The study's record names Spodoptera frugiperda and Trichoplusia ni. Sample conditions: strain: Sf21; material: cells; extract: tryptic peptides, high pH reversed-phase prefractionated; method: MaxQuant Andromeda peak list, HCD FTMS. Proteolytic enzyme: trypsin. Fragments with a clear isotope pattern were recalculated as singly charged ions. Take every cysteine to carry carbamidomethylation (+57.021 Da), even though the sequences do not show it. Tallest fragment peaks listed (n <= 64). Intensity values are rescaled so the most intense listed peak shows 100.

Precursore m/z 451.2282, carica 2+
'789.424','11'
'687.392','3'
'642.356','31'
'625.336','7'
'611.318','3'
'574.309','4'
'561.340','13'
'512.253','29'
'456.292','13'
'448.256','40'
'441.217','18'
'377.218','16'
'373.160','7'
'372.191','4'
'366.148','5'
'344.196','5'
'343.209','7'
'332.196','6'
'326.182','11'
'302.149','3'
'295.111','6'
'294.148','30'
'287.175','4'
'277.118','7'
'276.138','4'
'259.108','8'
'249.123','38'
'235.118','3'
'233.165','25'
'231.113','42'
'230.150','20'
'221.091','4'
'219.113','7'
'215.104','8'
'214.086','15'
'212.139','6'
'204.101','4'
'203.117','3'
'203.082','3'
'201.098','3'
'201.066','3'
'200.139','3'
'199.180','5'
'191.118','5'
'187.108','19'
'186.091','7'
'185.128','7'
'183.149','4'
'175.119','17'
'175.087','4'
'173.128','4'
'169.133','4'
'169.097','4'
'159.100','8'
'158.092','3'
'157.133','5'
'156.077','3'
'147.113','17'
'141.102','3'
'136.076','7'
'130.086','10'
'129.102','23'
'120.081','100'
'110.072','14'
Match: EFIAFM[Oxidation]K - near certain
Modified residues: oxidation on M6
Theoretical neutral mass: 900.4415 Da
Error: +0.4 ppm
Backbone bonds with an ion: 5 of 6
Neutral mass: 900.442 Da
Annotation:
120.081 immonium F
448.256 y4-CH4SO
249.123 a2
294.148 y2
512.253 y4
129.102 y1-H2O
230.150 y2-CH4SO
441.217 y3
147.113 y1
377.218 y3-CH4SO
561.340 y5-CH4SO
130.086 y1-NH3
259.108 b2-H2O
625.336 y5
277.118 b2
332.196 int(FIA)
366.148 int(AFM[Oxidation])
372.191 b3-H2O
276.138 y2-H2O